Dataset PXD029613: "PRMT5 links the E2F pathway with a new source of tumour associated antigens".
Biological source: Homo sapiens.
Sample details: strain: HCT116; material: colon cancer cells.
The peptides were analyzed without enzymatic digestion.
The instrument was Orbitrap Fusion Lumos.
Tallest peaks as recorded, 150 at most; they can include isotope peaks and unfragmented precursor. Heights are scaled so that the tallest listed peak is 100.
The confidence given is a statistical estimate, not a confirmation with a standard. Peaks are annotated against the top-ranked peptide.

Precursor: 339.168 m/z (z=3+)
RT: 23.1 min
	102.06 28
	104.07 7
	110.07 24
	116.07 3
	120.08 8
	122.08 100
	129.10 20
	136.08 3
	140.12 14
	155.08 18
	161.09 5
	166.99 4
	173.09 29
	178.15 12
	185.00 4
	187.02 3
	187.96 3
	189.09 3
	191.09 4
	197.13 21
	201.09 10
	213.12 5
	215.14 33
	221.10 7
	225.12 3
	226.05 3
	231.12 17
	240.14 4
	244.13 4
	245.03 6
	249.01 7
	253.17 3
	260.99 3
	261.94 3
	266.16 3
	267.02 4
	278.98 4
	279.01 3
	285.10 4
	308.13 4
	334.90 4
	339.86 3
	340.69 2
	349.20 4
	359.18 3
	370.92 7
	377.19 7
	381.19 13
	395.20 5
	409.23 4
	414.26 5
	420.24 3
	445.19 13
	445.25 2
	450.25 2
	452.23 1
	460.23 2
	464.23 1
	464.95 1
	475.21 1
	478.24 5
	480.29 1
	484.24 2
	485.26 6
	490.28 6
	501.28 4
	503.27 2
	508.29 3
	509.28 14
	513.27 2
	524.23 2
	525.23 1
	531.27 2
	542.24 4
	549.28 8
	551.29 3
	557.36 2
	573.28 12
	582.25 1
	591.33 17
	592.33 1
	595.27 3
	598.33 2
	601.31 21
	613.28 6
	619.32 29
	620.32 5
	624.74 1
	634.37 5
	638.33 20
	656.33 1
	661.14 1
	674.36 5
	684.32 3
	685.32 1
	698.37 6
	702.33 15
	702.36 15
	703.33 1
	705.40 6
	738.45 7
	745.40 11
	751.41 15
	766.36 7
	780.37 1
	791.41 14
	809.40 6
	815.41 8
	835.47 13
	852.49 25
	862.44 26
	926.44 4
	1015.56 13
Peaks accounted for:
* 102.06 = Imm-E
* 110.07 = Imm-H
* 161.09 = y2
* 173.09 = a2
* 201.09 = b2
* 244.13 = y3-CH4SO
* 308.13 = y3
* 381.19 = y4-CH4SO
* 445.19 = y4
* 509.28 = y5-CH4SO
* 573.28 = y5
* 638.33 = y6-CH4SO
* 684.32 = y6-H2O
* 685.32 = y6-H2O iso1
* 702.33 = y6
* 703.33 = y6 iso1
* 751.41 = y7-CH4SO
* 791.41 = b7-CH4SO
* 815.41 = y7
* 862.44 = b8-CH4SO
* 926.44 = b8
Interpretation: AELEKHM[+15.9949]AA (high, 90%)
Elemental formula: C42H70N12O15S | Intensity explained: 29% | Cleavages seen: 7 of 8 | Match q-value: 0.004 | Measured neutral mass: 1014.482 Da | Order not shown by the fragments: A1-E2